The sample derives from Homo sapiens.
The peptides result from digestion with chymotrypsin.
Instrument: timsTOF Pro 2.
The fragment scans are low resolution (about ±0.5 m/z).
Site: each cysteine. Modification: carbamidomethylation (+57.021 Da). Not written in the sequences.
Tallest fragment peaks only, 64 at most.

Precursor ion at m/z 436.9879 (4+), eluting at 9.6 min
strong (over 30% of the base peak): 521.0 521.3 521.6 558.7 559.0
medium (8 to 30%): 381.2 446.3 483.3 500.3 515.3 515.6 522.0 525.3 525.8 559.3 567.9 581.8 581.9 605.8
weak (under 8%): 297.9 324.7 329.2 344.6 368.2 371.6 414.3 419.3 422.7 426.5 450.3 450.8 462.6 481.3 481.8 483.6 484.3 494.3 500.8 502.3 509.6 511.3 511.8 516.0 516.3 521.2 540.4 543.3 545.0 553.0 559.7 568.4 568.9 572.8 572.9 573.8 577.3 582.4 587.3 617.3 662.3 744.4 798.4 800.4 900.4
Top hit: YIAVGISGAIQHLAGM(+15.99)K (long shot) / VAVLQGHTGSITSLQFS (long shot)
Observed mass: 1743.922 Da
Fragment matches (first sequence): 381.2 -> b8^2 | 521.0 -> y10^2 | 605.8 -> b12^2 | 617.3 -> b6 | 800.4 -> y7